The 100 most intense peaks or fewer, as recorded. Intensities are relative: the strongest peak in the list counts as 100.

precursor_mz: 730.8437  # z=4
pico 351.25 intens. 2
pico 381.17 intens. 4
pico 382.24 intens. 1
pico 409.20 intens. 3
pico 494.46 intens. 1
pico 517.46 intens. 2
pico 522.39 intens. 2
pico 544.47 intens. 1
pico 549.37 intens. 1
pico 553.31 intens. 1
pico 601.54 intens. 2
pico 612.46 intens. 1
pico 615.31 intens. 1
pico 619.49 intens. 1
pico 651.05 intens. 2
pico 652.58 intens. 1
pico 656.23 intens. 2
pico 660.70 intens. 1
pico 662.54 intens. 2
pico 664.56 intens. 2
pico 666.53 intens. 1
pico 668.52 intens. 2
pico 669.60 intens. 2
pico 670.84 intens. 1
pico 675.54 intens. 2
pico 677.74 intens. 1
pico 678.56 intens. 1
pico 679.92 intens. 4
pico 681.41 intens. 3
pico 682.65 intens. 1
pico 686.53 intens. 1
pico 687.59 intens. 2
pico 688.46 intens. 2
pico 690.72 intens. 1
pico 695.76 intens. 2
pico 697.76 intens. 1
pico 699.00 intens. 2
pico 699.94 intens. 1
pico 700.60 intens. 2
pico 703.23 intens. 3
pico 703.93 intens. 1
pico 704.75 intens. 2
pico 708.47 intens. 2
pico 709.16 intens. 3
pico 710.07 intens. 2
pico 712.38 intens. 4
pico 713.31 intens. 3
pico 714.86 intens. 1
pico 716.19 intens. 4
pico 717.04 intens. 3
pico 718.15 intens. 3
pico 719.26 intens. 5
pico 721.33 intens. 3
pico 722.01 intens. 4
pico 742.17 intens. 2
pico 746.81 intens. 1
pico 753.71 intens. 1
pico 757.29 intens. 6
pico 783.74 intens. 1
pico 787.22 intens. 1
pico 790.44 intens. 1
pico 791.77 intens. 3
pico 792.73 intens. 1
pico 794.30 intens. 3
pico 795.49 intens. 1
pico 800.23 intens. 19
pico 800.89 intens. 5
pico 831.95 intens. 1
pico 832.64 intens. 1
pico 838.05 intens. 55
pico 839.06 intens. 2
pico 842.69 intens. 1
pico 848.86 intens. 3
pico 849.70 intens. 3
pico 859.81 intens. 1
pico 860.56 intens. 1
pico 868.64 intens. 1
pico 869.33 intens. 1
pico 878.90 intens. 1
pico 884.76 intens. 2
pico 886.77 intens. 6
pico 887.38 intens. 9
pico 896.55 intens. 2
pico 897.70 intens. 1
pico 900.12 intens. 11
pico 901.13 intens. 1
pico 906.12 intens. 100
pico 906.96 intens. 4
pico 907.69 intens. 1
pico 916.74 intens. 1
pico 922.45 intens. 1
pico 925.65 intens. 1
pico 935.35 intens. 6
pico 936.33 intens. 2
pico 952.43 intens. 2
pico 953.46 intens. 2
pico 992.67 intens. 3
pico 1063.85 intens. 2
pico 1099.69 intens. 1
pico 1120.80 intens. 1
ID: GFGFIEREN(deam)GDDVFVHFSAIQSDGFK selected as M+1 (prob. 65%) or GFGFIEREN(deam)GDDVFVHFSAIQ(deam)SDGFK (prob. 20%)
Deamidation and a 13C precursor both add about 1 Da.
From protein: Cold shock protein CspC (cspC, P39158); Protein's organism: Bacillus subtilis; Precursor neutral mass: 2919.346 Da (M+1 peak)
Peaks accounted for under the best match:
mz,ion
906.12,y24+++ or y16++
838.05,y22+++
800.23,y21+++
900.12,y24-H2O+++ or y24-NH3+++
992.67,y18++
681.41,y6
409.20,b4
848.86,y15++
952.43,y9
953.46,y9 iso1

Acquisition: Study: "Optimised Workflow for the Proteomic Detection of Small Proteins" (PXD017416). In terms of species, the sample is from Bacillus subtilis subsp. subtilis str. 168. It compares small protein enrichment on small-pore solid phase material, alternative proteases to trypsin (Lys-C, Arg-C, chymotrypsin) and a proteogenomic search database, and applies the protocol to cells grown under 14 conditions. Sample conditions: strain: 168 trp+; material: cells (intracellular proteins); extract: Lys-C digest; method: LTQ Orbitrap Elite, CID. The protein sample was treated with trypsin for digestion. Precursor fragmentation: CID. Fragments were measured at unit resolution, so match them within 0.5 m/z.